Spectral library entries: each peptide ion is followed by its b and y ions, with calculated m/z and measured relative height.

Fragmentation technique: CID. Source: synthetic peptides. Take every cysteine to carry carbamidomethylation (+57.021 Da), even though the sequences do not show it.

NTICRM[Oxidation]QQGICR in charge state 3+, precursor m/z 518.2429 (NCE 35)
{175.119, 1%} "y1"
{216.098, 8%} "b2"
{224.620, 1%} "y3++"
{253.131, 1%} "y4++"
{317.160, 1%} "y5++"
{323.160, 1%} "b5++"
{329.182, 6%} "b3"
{335.150, 2%} "y2"
{381.190, 1%} "y6++"
{396.678, 1%} "b6++"
{448.234, 5%} "y3"
{454.707, 2%} "y7++"
{460.707, 5%} "b7++"
{489.213, 2%} "b4"
{505.255, 17%} "y4"
{524.737, 1%} "b8++"
{532.758, 12%} "y8++"
{553.247, 1%} "b9++"
{609.790, 1%} "b10++"
{612.773, 100%} "y9++"
{633.314, 6%} "y5"
{645.314, 1%} "b5"
{669.315, 100%} "y10++"
{689.805, 1%} "b11++"
{719.839, 3%} "y11++"
{761.372, 1%} "y6"
{792.349, 1%} "b6"
{908.408, 1%} "y7"
{920.408, 1%} "b7"
{1105.488, 1%} "b9"

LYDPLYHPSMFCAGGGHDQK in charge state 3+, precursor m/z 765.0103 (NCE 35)
{275.171, 2%} "y2"
{277.155, 5%} "b2"
{321.154, 1%} "y6++"
{385.183, 1%} "y8++"
{390.198, 2%} "y3"
{392.182, 14%} "b3"
{465.198, 2%} "y9++"
{489.234, 2%} "b4"
{500.250, 1%} "b8++"
{527.257, 1%} "y4"
{538.733, 2%} "y10++"
{543.766, 2%} "b9++"
{584.279, 1%} "y5"
{602.318, 4%} "b5"
{604.253, 1%} "y11++"
{609.287, 2%} "b10++"
{641.300, 3%} "y6"
{647.769, 6%} "y12++"
{682.821, 4%} "b11++"
{696.295, 8%} "y13++"
{698.322, 10%} "y7"
{769.359, 1%} "y8"
{798.355, 2%} "b13++"
{846.356, 9%} "y15++"
{855.376, 1%} "b15++"
{902.441, 9%} "b7"
{902.898, 9%} "y16++"
{929.389, 3%} "y9"
{951.425, 100%} "y17++"
{952.416, 26%} "b17++"
{1008.938, 69%} "y18++"
{1009.930, 37%} "b18++"
{1073.959, 2%} "b19++"
{1076.458, 1%} "y10"
{1086.526, 1%} "b9"
{1207.498, 1%} "y11"
{1217.566, 1%} "b10"
{1294.530, 1%} "y12"
{1391.583, 2%} "y13"
{1524.665, 1%} "b12"
{1528.642, 1%} "y14"
{1709.745, 1%} "b15"

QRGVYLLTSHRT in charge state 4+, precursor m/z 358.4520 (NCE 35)
{120.066, 3%} "y1"
{143.087, 1%} "b2++"
{167.424, 1%} "y4+++"
{201.107, 2%} "y5+++"
{207.116, 35%} "y3++"
{221.132, 12%} "b4++"
{238.801, 5%} "y6+++"
{250.632, 16%} "y4++"
{276.496, 22%} "y7+++"
{285.167, 2%} "b2"
{301.156, 30%} "y5++"
{302.664, 20%} "b5++"
{330.850, 85%} "y8+++"
{342.188, 7%} "b3"
{357.698, 1%} "y6++"
{359.206, 1%} "b6++"
{363.873, 1%} "y9+++"
{382.880, 1%} "y10+++"
{413.226, 13%} "y3"
{414.240, 100%} "y7++"
{415.748, 6%} "b7++"
{434.914, 10%} "y11+++"
{437.914, 8%} "b11+++"
{441.257, 36%} "b4"
{466.272, 25%} "b8++"
{495.772, 59%} "y8++"
{500.258, 35%} "y4"
{509.788, 1%} "b9++"
{545.306, 1%} "y9++"
{573.817, 2%} "y10++"
{578.317, 1%} "b10++"
{601.305, 14%} "y5"
{604.320, 12%} "b5"
{714.389, 3%} "y6"
{717.404, 1%} "b6"
{827.473, 1%} "y7"
{830.488, 1%} "b7"

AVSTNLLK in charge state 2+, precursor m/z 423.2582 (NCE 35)
{147.113, 2%} "y1"
{171.113, 23%} "b2"
{244.166, 1%} "y4++"
{258.145, 1%} "b3"
{260.197, 1%} "y2"
{338.205, 1%} "y6++"
{359.193, 1%} "b4"
{373.281, 1%} "y3"
{387.740, 2%} "y7++"
{473.235, 1%} "b5"
{487.324, 1%} "y4"
{586.320, 1%} "b6"
{588.372, 3%} "y5"
{675.404, 100%} "y6"
{699.404, 4%} "b7"
{774.472, 1%} "y7"

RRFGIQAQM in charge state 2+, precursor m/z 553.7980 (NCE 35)
{259.153, 5%} "b4++"
{278.117, 15%} "y2"
{313.210, 14%} "b2"
{315.695, 7%} "b5++"
{349.154, 11%} "y3"
{379.725, 30%} "b6++"
{415.243, 40%} "b7++"
{460.278, 17%} "b3"
{477.213, 11%} "y4"
{479.272, 100%} "b8++"
{517.299, 10%} "b4"
{590.297, 1%} "y5"
{630.383, 6%} "b5"
{647.318, 3%} "y6"
{758.442, 5%} "b6"
{794.387, 9%} "y7"
{829.479, 13%} "b7"
{950.488, 6%} "y8"
{957.538, 4%} "b8"

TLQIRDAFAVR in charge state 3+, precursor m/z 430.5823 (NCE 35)
{173.116, 1%} "y3++"
{175.119, 1%} "y1"
{215.139, 9%} "b2"
{246.650, 1%} "y4++"
{274.187, 1%} "y2"
{282.169, 1%} "y5++"
{306.695, 1%} "b5++"
{339.682, 1%} "y6++"
{343.198, 2%} "b3"
{345.224, 3%} "y3"
{364.208, 1%} "b6++"
{399.727, 3%} "b7++"
{417.733, 4%} "y7++"
{456.282, 1%} "b4"
{473.261, 1%} "b8++"
{474.275, 14%} "y8++"
{492.293, 4%} "y4"
{508.780, 1%} "b9++"
{538.304, 100%} "y9++"
{558.314, 1%} "b10++"
{563.330, 1%} "y5"
{594.846, 3%} "y10++"
{612.383, 1%} "b5"
{678.357, 1%} "y6"
{727.410, 1%} "b6"
{798.447, 1%} "b7"
{834.458, 1%} "y7"
{945.515, 1%} "b8"
{1016.552, 1%} "b9"

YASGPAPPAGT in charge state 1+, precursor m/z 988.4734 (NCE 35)
{345.177, 3%} "y4"
{379.161, 1%} "b4"
{442.230, 100%} "y5"
{476.214, 1%} "b5"
{513.267, 1%} "y6"
{547.251, 2%} "b6"
{610.320, 9%} "y7"
{644.304, 3%} "b7"
{667.341, 15%} "y8"
{741.357, 1%} "b8"
{754.373, 19%} "y9"
{812.394, 34%} "b9"
{825.410, 1%} "y10"
{869.415, 25%} "b10"

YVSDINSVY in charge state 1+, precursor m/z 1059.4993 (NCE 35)
{350.171, 2%} "b3"
{368.182, 1%} "y3"
{465.198, 6%} "b4"
{482.225, 3%} "y4"
{578.282, 13%} "b5"
{595.309, 1%} "y5"
{692.325, 12%} "b6"
{710.336, 1%} "y6"
{779.357, 24%} "b7"
{797.368, 4%} "y7"
{878.425, 100%} "b8"
{896.436, 1%} "y8"

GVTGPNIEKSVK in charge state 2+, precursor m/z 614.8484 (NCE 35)
{246.181, 1%} "y2"
{258.145, 3%} "b3"
{315.166, 2%} "b4"
{333.213, 6%} "y3"
{352.221, 1%} "y6++"
{409.243, 1%} "y7++"
{412.219, 1%} "b5"
{457.769, 16%} "y8++"
{461.308, 10%} "y4"
{486.280, 25%} "y9++"
{492.261, 1%} "b10++"
{526.262, 1%} "b6"
{536.803, 100%} "y10++"
{586.338, 7%} "y11++"
{590.351, 8%} "y5"
{639.346, 2%} "b7"
{703.435, 3%} "y6"
{768.389, 4%} "b8"
{817.478, 2%} "y7"
{896.484, 3%} "b9"
{914.531, 18%} "y8"
{971.552, 14%} "y9"
{983.516, 4%} "b10"
{1072.600, 11%} "y10"
{1082.584, 12%} "b11"

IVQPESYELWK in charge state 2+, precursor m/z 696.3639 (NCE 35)
{213.160, 4%} "b2"
{333.192, 3%} "y2"
{341.218, 20%} "b3"
{413.211, 1%} "y6++"
{438.271, 1%} "b4"
{446.276, 2%} "y3"
{477.732, 1%} "y7++"
{526.258, 1%} "y8++"
{567.314, 1%} "b5"
{575.319, 6%} "y4"
{590.288, 29%} "y9++"
{639.822, 2%} "y10++"
{654.346, 1%} "b6"
{738.382, 3%} "y5"
{817.409, 1%} "b7"
{825.414, 3%} "y6"
{946.452, 1%} "b8"
{954.457, 1%} "y7"
{1051.510, 100%} "y8"
{1059.536, 2%} "b9"
{1179.568, 11%} "y9"
{1245.615, 2%} "b10"
{1278.636, 1%} "y10"

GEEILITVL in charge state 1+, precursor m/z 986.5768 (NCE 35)
{316.114, 1%} "b3"
{332.218, 1%} "y3"
{429.198, 1%} "b4"
{445.302, 1%} "y4"
{542.282, 4%} "b5"
{558.386, 1%} "y5"
{655.366, 15%} "b6"
{671.470, 1%} "y6"
{756.414, 13%} "b7"
{800.513, 1%} "y7"
{855.482, 100%} "b8"
{929.555, 1%} "y8"

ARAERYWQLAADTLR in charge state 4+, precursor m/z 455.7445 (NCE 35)
{175.119, 2%} "y1"
{195.129, 1%} "y3++"
{195.447, 1%} "b5+++"
{228.146, 1%} "b2"
{249.801, 1%} "b6+++"
{252.642, 3%} "y4++"
{288.161, 10%} "y5++"
{288.203, 10%} "y2"
{292.667, 1%} "b5++"
{299.183, 1%} "b3"
{311.828, 1%} "b7+++"
{323.680, 3%} "y6++"
{354.514, 19%} "b8+++"
{374.198, 6%} "b6++"
{380.222, 2%} "y7++"
{389.251, 8%} "y3"
{392.209, 35%} "b9+++"
{415.888, 100%} "b10+++"
{428.225, 3%} "b4"
{439.567, 25%} "b11+++"
{444.251, 3%} "y8++"
{464.918, 1%} "y11+++"
{467.238, 1%} "b7++"
{477.909, 3%} "b12+++"
{504.278, 18%} "y4"
{507.932, 1%} "y12+++"
{511.592, 5%} "b13+++"
{531.267, 29%} "b8++"
{531.611, 29%} "y13+++"
{537.291, 1%} "y9++"
{549.286, 1%} "b14+++"
{575.315, 45%} "y5"
{583.645, 1%} "y14+++"
{584.326, 1%} "b5"
{587.809, 45%} "b9++"
{623.328, 27%} "b10++"
{646.352, 9%} "y6"
{658.847, 7%} "b11++"
{716.360, 2%} "b12++"
{747.390, 1%} "b6"
{759.436, 1%} "y7"
{761.394, 1%} "y12++"
{766.884, 1%} "b13++"
{823.426, 1%} "b14++"
{933.469, 1%} "b7"

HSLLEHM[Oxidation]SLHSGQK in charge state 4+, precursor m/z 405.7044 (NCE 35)
{138.089, 1%} "y2++"
{147.113, 8%} "y1"
{186.099, 1%} "y5+++"
{210.116, 2%} "y4++"
{225.098, 9%} "b2"
{226.137, 2%} "b4++"
{275.171, 1%} "y2"
{278.646, 12%} "y5++"
{290.658, 4%} "b5++"
{301.817, 1%} "y8+++"
{317.817, 3%} "b8+++"
{332.193, 10%} "y3"
{338.182, 9%} "b3"
{347.503, 40%} "y9+++"
{359.188, 36%} "b6++"
{378.704, 23%} "y7++"
{419.225, 59%} "y4"
{428.212, 9%} "y11+++"
{430.208, 7%} "b11+++"
{432.705, 5%} "b7++"
{449.215, 12%} "b12+++"
{451.266, 21%} "b4"
{452.221, 38%} "y8++"
{465.906, 9%} "y12+++"
{476.221, 34%} "b8++"
{491.902, 100%} "b13+++"
{494.917, 42%} "y13+++"
{520.751, 23%} "y9++"
{532.763, 10%} "b9++"
{556.284, 10%} "y5"
{580.309, 23%} "b5"
{585.272, 8%} "y10++"
{601.293, 9%} "b10++"
{641.814, 9%} "y11++"
{669.368, 4%} "y6"
{673.320, 5%} "b12++"
{698.356, 1%} "y12++"
{717.368, 1%} "b6"
{737.349, 1%} "b13++"
{756.400, 2%} "y7"
{864.403, 1%} "b7"
{903.435, 1%} "y8"
{951.435, 1%} "b8"
{1064.519, 1%} "b9"